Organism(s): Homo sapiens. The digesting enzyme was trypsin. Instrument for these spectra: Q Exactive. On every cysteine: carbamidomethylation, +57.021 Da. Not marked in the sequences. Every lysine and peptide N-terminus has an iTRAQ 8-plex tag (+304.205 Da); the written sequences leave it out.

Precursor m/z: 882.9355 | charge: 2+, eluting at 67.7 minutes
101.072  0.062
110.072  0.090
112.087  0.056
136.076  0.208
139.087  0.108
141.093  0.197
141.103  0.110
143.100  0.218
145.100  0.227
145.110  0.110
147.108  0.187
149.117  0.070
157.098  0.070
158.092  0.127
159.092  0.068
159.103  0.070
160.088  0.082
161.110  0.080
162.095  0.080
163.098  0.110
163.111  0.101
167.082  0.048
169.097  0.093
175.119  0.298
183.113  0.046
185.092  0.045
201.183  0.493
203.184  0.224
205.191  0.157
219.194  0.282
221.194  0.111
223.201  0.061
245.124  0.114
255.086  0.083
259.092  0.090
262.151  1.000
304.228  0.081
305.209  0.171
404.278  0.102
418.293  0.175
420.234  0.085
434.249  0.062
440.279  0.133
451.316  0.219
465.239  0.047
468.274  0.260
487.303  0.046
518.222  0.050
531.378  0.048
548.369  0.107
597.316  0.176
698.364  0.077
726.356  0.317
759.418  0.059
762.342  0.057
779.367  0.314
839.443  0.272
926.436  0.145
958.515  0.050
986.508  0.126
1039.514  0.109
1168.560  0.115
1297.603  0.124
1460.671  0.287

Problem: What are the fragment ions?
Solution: 175.119 y1, 262.151 y2, 779.367 y7, 926.436 y8, 1039.514 y9, 1168.560 y10, 1297.603 y11, 468.274 b1, 597.316 b2, 726.356 b3, 839.443 b4, 986.508 b5, 158.092 y1-NH3, 245.124 y2-NH3, 762.342 y7-NH3, 440.279 a1, 698.364 a3, 958.515 a5, 141.103 int(PA-CO), 169.097 int(PA), 259.092 int(EE), 518.222 int(PAFSD), 112.087 immonium R-NH3, 136.076 immonium Y, 305.209 intact tag

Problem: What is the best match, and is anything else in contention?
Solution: YEELFPAFSDSR
Assignment confidence: 99%
Other candidates: none